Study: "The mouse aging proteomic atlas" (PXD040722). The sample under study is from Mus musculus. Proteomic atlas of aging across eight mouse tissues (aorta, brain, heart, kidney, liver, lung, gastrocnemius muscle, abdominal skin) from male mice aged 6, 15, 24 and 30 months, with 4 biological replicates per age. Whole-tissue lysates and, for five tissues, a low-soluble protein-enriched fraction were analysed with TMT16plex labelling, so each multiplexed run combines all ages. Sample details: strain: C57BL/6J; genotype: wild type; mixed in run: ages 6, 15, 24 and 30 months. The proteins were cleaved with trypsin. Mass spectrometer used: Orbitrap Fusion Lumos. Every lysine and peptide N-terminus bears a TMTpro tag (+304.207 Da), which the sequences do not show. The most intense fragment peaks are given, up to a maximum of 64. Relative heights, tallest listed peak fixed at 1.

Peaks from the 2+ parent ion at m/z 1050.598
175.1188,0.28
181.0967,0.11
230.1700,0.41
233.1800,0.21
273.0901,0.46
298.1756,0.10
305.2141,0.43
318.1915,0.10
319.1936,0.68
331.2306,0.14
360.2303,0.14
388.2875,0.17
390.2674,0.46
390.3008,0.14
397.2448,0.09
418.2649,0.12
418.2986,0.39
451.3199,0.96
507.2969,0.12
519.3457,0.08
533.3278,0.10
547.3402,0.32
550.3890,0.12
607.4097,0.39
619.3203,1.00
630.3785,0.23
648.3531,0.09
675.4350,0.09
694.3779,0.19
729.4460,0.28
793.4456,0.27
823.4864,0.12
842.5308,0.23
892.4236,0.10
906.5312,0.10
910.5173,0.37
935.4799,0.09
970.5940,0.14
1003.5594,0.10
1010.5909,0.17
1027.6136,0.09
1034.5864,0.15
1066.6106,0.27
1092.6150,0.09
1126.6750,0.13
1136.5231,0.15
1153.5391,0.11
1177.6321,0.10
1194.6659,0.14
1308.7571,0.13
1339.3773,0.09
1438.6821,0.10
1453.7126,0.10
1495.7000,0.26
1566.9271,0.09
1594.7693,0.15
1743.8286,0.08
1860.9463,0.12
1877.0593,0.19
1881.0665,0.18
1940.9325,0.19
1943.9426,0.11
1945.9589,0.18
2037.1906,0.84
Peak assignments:
| m/z | ion |
|---|---|
| 305.21 | tag ion |
| 390.30 | a1 |
| 418.30 | b1 |
| 451.32 | y1 |
| 519.35 | a2 |
| 547.34 | b2 |
| 550.39 | y2 |
| 607.41 | y3 |
| 630.38 | b3-CH4SO |
| 694.38 | b3 |
| 729.45 | b4-CH4SO |
| 793.45 | b4 |
| 823.49 | y5 |
| 842.53 | b5-CH4SO |
| 906.53 | b5 |
| 910.52 | y6 |
| 970.59 | b6-CH4SO |
| 1027.61 | b7-CH4SO |
| 1034.59 | b6 |
| 1066.61 | y8 |
| 1126.68 | b8-CH4SO |
| 1177.63 | y9-NH3 |
| 1194.67 | y9 |
Putative IDs:
1. LEM(+15.99)VLQGVSSEGVK (confidence 0.99)
Elemental formula: C79[13C]14H160N18[15N]4O29S
Intensity explained: 40%
Cleavages seen: 11 of 13
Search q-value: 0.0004